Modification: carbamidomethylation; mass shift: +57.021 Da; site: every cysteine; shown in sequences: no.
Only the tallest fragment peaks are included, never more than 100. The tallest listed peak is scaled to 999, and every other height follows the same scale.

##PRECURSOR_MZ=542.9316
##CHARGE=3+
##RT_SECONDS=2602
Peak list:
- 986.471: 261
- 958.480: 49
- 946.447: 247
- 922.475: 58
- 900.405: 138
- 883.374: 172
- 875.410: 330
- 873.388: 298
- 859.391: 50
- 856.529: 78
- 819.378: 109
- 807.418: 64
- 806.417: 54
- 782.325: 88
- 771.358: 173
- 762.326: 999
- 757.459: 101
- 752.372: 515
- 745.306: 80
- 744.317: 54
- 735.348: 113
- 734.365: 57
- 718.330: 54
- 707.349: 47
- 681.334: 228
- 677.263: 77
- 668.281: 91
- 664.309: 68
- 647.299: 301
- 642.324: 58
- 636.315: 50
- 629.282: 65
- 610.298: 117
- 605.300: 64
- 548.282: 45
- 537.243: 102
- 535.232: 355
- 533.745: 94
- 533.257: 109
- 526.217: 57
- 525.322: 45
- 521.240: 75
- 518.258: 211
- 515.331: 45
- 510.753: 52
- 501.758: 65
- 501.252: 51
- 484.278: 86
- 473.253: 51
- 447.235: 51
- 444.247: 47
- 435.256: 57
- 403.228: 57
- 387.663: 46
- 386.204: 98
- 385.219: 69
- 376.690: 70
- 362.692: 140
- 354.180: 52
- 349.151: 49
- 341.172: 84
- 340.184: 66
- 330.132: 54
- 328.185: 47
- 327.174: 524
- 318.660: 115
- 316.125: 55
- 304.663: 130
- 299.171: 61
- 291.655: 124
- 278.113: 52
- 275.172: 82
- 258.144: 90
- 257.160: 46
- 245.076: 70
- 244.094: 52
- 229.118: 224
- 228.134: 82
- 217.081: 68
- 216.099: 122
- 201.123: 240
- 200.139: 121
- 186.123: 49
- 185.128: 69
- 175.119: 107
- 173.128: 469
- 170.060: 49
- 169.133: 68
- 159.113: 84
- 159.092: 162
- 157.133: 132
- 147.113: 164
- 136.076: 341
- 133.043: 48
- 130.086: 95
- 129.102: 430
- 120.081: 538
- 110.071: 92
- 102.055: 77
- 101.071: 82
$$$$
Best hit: FGKNYAALDEDQQK - very high, 99%
Modified residues: none; Formula: C71H107N19O25; Calculated mass: 1625.7686 Da; Precursor mass error: +2.7 ppm; Explained intensity: 45%; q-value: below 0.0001; Precursor neutral mass: 1625.773 Da
Fragment matches: [(762.33, "y6"), (120.08, "imm(F)"), (752.37, "b7"), (129.10, "y1-H2O"), (136.08, "imm(Y)"), (875.41, "y7"), (647.30, "y5"), (946.45, "y8"), (681.33, "b6"), (518.26, "y4"), (147.11, "y1"), (610.30, "b5"), (735.35, "b7-NH3"), (386.20, "y3-NH3"), (130.09, "y1-NH3"), (258.14, "y2-NH3"), (341.17, "b6^2"), (101.07, "imm(Q)"), (275.17, "y2"), (745.31, "y6-NH3"), (102.06, "imm(E)"), (376.69, "b7^2"), (385.22, "y3-H2O"), (664.31, "b6-NH3"), (629.28, "y5-H2O"), (403.23, "y3"), (734.37, "b7-H2O"), (744.32, "y6-H2O"), (447.24, "b4"), (349.15, "internal NYA"), (257.16, "y2-H2O")]
Another precursor seems to contribute: SITNMGGTM(ox)R [z=2] - y1 175.12, b2 201.12, y5 537.24, y6 668.28, y7 782.33, y8 883.37

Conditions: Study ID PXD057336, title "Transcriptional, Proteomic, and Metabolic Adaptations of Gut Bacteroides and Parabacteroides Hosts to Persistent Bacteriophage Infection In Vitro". The protein sample was treated with trypsin for digestion. Instrument and fragmentation method: Orbitrap Exploris 480, HCD.